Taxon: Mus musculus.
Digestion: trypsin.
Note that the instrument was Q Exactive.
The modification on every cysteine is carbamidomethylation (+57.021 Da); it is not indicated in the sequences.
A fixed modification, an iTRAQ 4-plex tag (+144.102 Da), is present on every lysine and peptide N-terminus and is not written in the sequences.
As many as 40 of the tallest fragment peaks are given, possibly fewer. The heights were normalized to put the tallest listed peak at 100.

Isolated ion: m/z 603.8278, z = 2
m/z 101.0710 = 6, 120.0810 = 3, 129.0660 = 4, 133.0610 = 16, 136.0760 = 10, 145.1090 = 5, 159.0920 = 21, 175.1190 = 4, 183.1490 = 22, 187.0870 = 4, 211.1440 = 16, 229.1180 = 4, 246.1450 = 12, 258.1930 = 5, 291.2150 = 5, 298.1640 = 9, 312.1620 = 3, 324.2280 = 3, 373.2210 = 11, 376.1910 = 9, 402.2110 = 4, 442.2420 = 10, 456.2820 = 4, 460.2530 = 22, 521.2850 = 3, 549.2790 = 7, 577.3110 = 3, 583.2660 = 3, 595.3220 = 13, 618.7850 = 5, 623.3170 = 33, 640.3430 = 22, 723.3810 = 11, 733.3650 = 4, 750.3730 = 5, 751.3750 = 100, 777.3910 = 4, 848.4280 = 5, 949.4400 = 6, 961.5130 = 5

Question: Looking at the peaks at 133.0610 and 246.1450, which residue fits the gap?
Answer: Spacing 113.0840 -> leucine or isoleucine (L/I), residue mass 113.0841.

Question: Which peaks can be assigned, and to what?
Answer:
- y1, 133.0610
- y2, 246.1450
- y4, 456.2820
- b1, 258.1930
- b2, 373.2210
- b3, 460.2530
- b4, 623.3170
- b5, 751.3750
- b6, 848.4280
- b7, 961.5130
- y2-NH3, 229.1180
- b3-H2O, 442.2420
- b5-H2O, 733.3650
- a4, 595.3220
- a5, 723.3810
- internal-PL-CO, 183.1490
- internal-PL, 211.1440
- internal-PLI, 324.2280
- Imm-Q, 101.0710
- Imm-Y, 136.0760
- cleaved tag, 145.1090

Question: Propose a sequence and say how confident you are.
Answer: IDSYQPLIN
Estimated confidence: very high, 99%

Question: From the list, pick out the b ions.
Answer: b1, b2, b3, b4, b5, b6 and b7.

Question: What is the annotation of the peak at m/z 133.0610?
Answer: Peak m/z 133.0610 -> y1: the last residue (N), charge 1+.

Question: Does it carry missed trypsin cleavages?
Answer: Zero missed sites.